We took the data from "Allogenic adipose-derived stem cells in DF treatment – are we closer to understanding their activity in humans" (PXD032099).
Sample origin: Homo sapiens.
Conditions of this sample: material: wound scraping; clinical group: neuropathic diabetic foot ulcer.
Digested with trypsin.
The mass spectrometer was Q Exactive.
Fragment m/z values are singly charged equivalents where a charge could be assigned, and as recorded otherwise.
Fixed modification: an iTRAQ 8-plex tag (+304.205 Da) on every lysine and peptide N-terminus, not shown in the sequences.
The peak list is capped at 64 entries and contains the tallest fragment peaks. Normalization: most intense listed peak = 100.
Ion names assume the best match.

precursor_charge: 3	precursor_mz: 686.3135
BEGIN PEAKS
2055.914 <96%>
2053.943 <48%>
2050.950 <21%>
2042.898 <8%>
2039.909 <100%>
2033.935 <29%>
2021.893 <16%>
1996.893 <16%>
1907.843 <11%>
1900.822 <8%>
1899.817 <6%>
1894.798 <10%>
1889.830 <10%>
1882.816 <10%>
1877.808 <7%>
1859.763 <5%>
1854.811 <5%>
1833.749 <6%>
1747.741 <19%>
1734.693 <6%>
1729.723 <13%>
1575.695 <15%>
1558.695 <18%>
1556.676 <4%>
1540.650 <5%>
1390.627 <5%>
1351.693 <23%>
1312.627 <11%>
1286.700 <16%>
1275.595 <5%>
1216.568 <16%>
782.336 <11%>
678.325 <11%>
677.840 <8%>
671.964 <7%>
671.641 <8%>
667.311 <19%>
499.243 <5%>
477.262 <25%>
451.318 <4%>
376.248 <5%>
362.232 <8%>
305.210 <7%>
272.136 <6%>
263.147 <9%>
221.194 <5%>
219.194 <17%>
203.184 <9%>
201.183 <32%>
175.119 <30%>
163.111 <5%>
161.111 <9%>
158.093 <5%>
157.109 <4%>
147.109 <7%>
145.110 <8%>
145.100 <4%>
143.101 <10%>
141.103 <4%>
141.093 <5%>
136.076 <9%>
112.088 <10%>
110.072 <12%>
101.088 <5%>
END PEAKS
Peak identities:
ion	m/z
y(1) +R	175.119
y(5)	667.311
y(6) +D	782.336
y(13)	1558.695
b(1) +G	362.232
b(2) +D[Cation:Na]	499.243
b(9)	1275.595
b(10) +D	1390.627
b(14)	1882.816
y(1)-H2O	157.109
y(1)-NH3	158.093
y(2)-NH3	272.136
a(14)	1854.811
immonium R-NH3	112.088
immonium Y	136.076
intact tag	305.210
Top candidate: GDFSSANNRDNTYNR and a sodium ion in place of a proton (+21.982 Da), position not fixed by the fragments (toss-up)
Neutral mass: 2055.919 Da